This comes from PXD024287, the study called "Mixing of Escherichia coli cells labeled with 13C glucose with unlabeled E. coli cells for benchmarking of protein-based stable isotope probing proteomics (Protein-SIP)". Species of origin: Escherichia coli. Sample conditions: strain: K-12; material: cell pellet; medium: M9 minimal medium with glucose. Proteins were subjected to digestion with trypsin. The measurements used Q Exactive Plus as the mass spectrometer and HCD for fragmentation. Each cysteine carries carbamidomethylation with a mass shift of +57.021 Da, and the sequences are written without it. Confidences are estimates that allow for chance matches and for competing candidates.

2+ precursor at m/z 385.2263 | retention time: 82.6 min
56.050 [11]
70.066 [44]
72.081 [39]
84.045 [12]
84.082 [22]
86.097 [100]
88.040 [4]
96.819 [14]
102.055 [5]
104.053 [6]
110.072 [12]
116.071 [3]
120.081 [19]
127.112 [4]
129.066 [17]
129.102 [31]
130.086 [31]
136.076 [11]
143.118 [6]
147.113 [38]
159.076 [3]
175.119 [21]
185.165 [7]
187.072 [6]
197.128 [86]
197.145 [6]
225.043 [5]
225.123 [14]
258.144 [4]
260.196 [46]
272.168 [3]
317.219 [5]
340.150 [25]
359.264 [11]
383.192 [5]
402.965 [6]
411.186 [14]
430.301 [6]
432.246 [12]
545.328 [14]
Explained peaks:
L/I immonium: 86.097
a2: 197.128
y2: 260.196
V immonium: 72.081
y1: 147.113
y1-NH3: 130.086
y1-H2O: 129.102
b3: 340.150
K-NH3 immonium: 84.082
y5: 545.328
b2: 225.123
b4: 411.186
a1: 84.045
y3: 359.264
y4: 430.301
DA internal: 187.072
a4: 383.192
D immonium: 88.040
DA-CO internal: 159.076
Suggested sequence: (-17.03)-QIDAVLK
Confidence in the match: 0.99
Modified residues: cyclisation to pyroglutamate on the N-terminus
Molecular formula: C35H60N8O11
Calculated mass: 768.4382 Da
Error: -0.1 ppm
Explained intensity: 70%
Cleavages seen: 5 of 6
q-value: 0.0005
Source protein: Triosephosphate isomerase (tpiA, P0A860)
Residues: 146-152
Residues the ladder does not order: Q1-I2